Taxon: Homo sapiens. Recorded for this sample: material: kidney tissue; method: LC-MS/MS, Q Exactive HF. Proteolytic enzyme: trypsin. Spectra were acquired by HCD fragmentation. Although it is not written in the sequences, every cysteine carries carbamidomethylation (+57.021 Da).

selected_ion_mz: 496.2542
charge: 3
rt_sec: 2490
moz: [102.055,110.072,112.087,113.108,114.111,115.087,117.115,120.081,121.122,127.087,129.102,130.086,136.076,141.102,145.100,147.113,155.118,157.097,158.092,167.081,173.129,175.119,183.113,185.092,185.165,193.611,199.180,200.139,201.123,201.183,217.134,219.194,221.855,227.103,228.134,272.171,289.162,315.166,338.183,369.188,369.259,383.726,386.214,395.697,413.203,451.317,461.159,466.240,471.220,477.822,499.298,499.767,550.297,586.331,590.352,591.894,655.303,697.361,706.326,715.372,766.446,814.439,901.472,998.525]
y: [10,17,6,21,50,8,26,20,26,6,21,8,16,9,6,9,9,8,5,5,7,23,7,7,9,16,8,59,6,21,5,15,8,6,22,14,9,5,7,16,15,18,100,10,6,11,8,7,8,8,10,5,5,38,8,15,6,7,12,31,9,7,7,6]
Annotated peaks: 386.214 (y4); 200.139 (a2); 586.331 (y6); 715.372 (y7); 175.119 (y1); 228.134 (b2); 369.188 (y4-NH3); 193.611 (y4^2); 499.298 (y5); 102.055 (immonium E); 289.162 (y3); 471.220 (b5-H2O); 157.097 (internal SP-CO); 183.113 (internal IS-H2O); 901.472 (y9); 173.129 (internal IS-CO); 814.439 (y8); 185.092 (internal SP); 697.361 (y7-H2O); 201.123 (internal IS); 655.303 (b7-H2O); 112.087 (immonium R-NH3); 413.203 (internal PSVE); 998.525 (y10); 158.092 (y1-NH3); 499.767 (y10^2); 167.081 (internal SP-H2O); 315.166 (b3)
Suggested sequence: NISSSPSVESLPGGR
Match confidence: almost certain, 99%
Calculated mass: 1485.7423 Da; Matched intensity: 48%; Cleavages seen: 11 of 14; Source protein: TBC1 domain family member 5 (TBC1D5, Q92609); Location: 535-549; Observed mass: 1485.741 Da; Stretches of unproven order: N1-I2